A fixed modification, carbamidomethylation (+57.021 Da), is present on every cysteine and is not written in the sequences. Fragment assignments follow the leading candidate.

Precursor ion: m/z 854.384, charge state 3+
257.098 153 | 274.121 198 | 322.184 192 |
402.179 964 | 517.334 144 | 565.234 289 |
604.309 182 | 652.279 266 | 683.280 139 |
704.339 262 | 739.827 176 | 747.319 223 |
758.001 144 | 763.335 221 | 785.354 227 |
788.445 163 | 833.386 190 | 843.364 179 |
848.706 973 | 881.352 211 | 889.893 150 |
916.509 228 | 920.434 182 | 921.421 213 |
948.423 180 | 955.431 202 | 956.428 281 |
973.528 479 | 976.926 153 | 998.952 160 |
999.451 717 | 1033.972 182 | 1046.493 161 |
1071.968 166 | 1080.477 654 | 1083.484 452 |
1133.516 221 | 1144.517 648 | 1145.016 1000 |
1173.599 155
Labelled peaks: 322.184 (y(2)) | 704.339 (y(6)) | 833.386 (y(7)) | 920.434 (y(8)) | 1083.484 (y(9)) | 955.431 (y(16)^2) | 998.952 (y(17)^2) | 1080.477 (y(18)^2) | 1144.517 (y(19)^2) | 274.121 (b(2)) | 402.179 (b(3)) | 565.234 (b(4)) | 652.279 (b(5)) | 889.893 (y(15)-17^2) | 1071.968 (y(18)-17^2) | 848.706 (p-17^3) | 1145.016 (y(19)^2 iso1)
First choice: CLQYSNNLQEDIYSETSGHFR (0.90)
PTMs: only the fixed ones | Molecular formula: C109H161N31O39S | Calculated monoisotopic mass: 2560.1289 Da | Backbone bonds with an ion: 9 of 20 | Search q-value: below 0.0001 | Taxon: Homo sapiens | Measured neutral mass: 2560.130 Da | Residues whose order the peaks leave open: C1-L2, N6-I12, T16-H19, F20-R21

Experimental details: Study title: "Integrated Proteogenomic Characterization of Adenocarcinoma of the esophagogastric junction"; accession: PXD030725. Derived from Homo sapiens. The sample: material: esophagogastric junction tissue. Proteolysis was carried out with trypsin. Instrument of acquisition: autoflex.